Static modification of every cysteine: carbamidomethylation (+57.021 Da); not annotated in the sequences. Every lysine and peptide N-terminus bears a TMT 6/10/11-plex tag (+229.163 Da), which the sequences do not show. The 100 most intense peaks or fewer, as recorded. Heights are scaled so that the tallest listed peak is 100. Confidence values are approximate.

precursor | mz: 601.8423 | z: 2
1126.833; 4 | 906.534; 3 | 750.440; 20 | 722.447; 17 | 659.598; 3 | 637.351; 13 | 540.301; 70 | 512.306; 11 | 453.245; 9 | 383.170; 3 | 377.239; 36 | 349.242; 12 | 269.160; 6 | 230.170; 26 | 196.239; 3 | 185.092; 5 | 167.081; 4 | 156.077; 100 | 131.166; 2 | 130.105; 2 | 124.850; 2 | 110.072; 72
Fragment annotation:
- 110.072: immonium H
- 156.077: y1
- 167.081: int. PS-H2O
- 185.092: int. PS
- 230.170: tag ion
- 269.160: y2
- 349.242: a1
- 377.239: b1
- 453.245: y4
- 512.306: a2
- 540.301: b2
- 637.351: b3
- 722.447: a4
- 750.440: b4
Likeliest peptide: FYPIPSLH - 0.99
Theoretical neutral mass: 1201.6698 Da; Intensity explained: 95%; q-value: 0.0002; Protein's organism: Homo sapiens; Cleavage: one end was not made by the enzyme

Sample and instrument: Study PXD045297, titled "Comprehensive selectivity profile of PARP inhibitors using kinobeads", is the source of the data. Sample: Homo sapiens. Conditions of this sample: material: lysate mix of HEK293, K-562, HepG2 cells and placenta; method: kinobeads pull-down, TMT labelled. Digestion protease: trypsin.